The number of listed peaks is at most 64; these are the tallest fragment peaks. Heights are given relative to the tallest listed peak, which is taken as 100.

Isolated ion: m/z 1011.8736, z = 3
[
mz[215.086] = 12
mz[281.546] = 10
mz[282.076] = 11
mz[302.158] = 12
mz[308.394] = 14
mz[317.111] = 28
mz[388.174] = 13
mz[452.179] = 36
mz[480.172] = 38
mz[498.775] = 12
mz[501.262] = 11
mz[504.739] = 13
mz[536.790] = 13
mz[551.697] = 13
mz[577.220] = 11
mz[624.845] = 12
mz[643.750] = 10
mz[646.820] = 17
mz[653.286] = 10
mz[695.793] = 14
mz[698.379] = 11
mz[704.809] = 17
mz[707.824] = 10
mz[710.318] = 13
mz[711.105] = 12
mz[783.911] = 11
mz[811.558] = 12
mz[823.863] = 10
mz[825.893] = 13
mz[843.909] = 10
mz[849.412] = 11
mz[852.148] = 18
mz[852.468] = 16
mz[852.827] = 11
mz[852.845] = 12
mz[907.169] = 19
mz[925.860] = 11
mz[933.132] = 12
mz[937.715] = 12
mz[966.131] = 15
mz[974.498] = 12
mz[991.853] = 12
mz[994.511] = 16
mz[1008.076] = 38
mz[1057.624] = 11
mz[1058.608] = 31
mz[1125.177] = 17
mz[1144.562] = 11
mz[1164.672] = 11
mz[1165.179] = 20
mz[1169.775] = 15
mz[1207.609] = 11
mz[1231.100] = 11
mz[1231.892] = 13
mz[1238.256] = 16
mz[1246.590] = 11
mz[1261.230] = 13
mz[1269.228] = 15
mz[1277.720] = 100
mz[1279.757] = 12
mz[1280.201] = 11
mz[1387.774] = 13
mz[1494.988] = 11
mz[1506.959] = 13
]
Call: [+57.0215]-DSGYPETLVNLIVLSQHLGKPPEVTNR
Confidence: unlikely
Annotation: b3 at 317.111, a4 at 452.179, b4 at 480.172, b5 at 577.220, y18 2+ at 1008.076, y19 2+ at 1057.624, y21 2+ at 1164.672, y21 2+ M+1 at 1165.179, b11 at 1246.590, y23-NH3 2+ at 1269.228, y23 2+ at 1277.720, y25 2+ at 1387.774

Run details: Biological source: Homo sapiens. The sample: strain: FreeStyle 293-F; material: cells; treatment: glucagon (1-29); dose: 1 µM; time: 10 min. Peptides were produced with trypsin as the protease.